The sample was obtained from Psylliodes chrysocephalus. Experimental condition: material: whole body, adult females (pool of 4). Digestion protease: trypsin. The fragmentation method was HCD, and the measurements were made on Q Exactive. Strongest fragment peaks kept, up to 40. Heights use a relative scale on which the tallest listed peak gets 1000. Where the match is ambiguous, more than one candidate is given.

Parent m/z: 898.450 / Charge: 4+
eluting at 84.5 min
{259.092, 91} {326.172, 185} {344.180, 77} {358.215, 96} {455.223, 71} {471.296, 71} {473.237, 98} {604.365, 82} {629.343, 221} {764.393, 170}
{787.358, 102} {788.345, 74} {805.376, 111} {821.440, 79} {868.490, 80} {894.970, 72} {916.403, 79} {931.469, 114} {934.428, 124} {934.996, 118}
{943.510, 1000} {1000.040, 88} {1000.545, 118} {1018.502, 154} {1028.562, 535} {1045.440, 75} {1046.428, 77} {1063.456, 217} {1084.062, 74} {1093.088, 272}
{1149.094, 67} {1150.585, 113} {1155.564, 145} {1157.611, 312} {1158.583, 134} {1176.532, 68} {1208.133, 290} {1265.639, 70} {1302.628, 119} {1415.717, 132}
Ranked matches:
1. EITFENAEELTEEGLPFLILFHSPDDKESIK (prob. 99%)
Modified residues: none | Molecular formula: C163H248N36O55 | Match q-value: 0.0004 | Order taken from the database: E1-T3, F4-A7, P24-D26, K27-K31
Explained peaks:
259.09: internal-EE
326.17: b3-H2O
344.18: b3
358.22: internal-LPF
471.30: internal-LPFL
473.24: b4-H2O
604.37: y5
629.34: y16+++
787.36: b7-H2O
788.35: b7-NH3
805.38: b7
821.44: y14++
894.97: y15++
916.40: b8-H2O
931.47: y8
934.43: b8
935.00: y16-NH3++
943.51: y16++
1000.04: y17++
1000.55: y17++ 13C
1018.50: y9
1028.56: y18++
1045.44: b9-H2O
1046.43: b9-NH3
1063.46: b9
1084.06: y19-H2O++
1093.09: y19++
1149.09: y20-NH3++
1155.56: y10
1157.61: y20++
1176.53: b10
1208.13: y21++
1302.63: y11
1415.72: y12